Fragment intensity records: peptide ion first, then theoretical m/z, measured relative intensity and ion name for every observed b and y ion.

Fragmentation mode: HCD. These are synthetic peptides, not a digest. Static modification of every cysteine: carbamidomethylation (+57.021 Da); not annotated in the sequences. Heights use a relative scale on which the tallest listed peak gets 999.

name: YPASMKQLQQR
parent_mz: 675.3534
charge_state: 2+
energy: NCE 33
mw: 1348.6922
moz: [175.119, 261.123, 303.178, 332.160, 419.193, 431.236, 509.777, 544.320, 545.295, 593.822, 672.379, 678.328, 800.474, 931.514, 1018.546, 1089.583, 1186.636]
int: [121, 182, 61, 91, 61, 91, 151, 151, 151, 999, 303, 30, 242, 182, 303, 333, 61]
ion: ["y1", "b2", "y2", "b3", "b4", "y3", "y8^2", "y4", "y9^2", "y10^2", "y5", "b6", "y6", "y7", "y8", "y9", "y10"]

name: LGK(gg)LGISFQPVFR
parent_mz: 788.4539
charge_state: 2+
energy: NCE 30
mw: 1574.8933
moz: [175.119, 322.187, 413.251, 518.309, 526.335, 583.356, 646.367, 696.440, 703.401, 731.912, 793.436, 880.468, 993.552, 1050.573, 1058.599, 1163.657]
int: [140, 80, 639, 420, 350, 110, 130, 150, 100, 100, 160, 639, 210, 999, 90, 609]
ion: ["y1", "y2", "b3", "y4", "b4", "b5", "y5", "b6", "y11^2", "y12^2", "y6", "y7", "y8", "y9", "b9", "y10"]

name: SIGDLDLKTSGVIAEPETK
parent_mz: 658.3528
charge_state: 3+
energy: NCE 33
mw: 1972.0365
moz: [147.113, 201.123, 248.160, 258.145, 373.172, 377.203, 394.213, 474.256, 486.256, 601.283, 603.298, 630.346, 674.336, 686.888, 714.367, 744.401, 787.420, 800.943, 842.462, 858.457, 886.488, 886.967, 943.509, 1030.542, 1087.563, 1131.589, 1186.631, 1259.684, 1372.768]
int: [60, 330, 300, 60, 60, 30, 20, 999, 100, 30, 130, 110, 410, 90, 20, 60, 300, 80, 20, 20, 40, 380, 140, 140, 50, 260, 50, 80, 10]
ion: ["y1", "b2", "y2", "b3", "b4", "y3", "y7^2", "y4", "b5", "b6", "y5", "y12^2", "y6", "y13^2", "b7", "y14^2", "y7", "y15^2", "b8", "y16^2", "y8", "y17^2", "y9", "y10", "b11", "y11", "b12", "y12", "y13"]

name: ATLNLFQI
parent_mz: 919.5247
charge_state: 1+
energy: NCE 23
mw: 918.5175
moz: [260.160, 400.219, 407.229, 513.303, 634.356, 660.372, 747.440, 788.430]
int: [230, 200, 200, 699, 240, 859, 260, 999]
ion: ["y2", "b4", "y3", "b5", "y5", "b6", "y6", "b7"]

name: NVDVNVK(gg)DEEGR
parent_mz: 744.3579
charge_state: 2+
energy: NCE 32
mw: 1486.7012
moz: [175.119, 214.119, 232.140, 329.146, 361.183, 424.199, 428.214, 473.733, 490.226, 530.755, 542.257, 580.289, 605.253, 637.802, 641.325, 687.336, 847.390, 946.459, 1060.502, 1159.570, 1256.575, 1274.597]
int: [60, 599, 160, 649, 120, 40, 100, 50, 230, 90, 60, 40, 390, 30, 50, 70, 709, 400, 999, 320, 40, 789]
ion: ["y1", "b2", "y2", "b3", "y3", "y6^2", "b4", "y7^2", "y4", "y8^2", "b5", "y9^2", "y5", "y10^2", "b6", "y11^2", "y6", "y7", "y8", "y9", "b10", "y10"]

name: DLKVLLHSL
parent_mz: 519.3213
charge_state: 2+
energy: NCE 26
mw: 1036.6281
moz: [110.071, 132.102, 219.134, 229.118, 356.193, 357.213, 405.266, 410.258, 453.774, 456.282, 461.808, 469.277, 569.366, 582.361, 681.429, 682.450, 809.524, 819.509]
int: [200, 40, 320, 140, 340, 120, 919, 669, 659, 310, 999, 230, 170, 420, 779, 509, 340, 260]
ion: ["immonium H", "y1", "y2", "b2", "y3", "b3", "y7^2", "b7^2", "b8^2", "b4", "y8^2", "y4", "b5", "y5", "y6", "b6", "y7", "b7"]

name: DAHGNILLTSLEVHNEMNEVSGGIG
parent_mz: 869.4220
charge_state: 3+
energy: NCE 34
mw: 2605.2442
moz: [187.071, 189.123, 246.145, 303.166, 324.130, 381.152, 390.198, 417.727, 468.251, 495.195, 608.279, 682.364, 721.363, 750.894, 807.915, 834.447, 872.437, 935.495, 937.957, 994.978, 1059.500, 1109.034, 1209.571, 1264.653, 1363.722]
int: [40, 460, 90, 90, 599, 390, 180, 60, 80, 639, 999, 80, 729, 160, 220, 539, 949, 170, 350, 500, 929, 120, 200, 150, 90]
ion: ["b2", "y2", "y3", "y4", "b3", "b4", "y5", "b8^2", "b9^2", "b5", "b6", "b13^2", "b7", "b14^2", "b15^2", "b8", "b16^2", "b9", "b17^2", "b18^2", "b19^2", "b20^2", "b23^2", "b12", "b13"]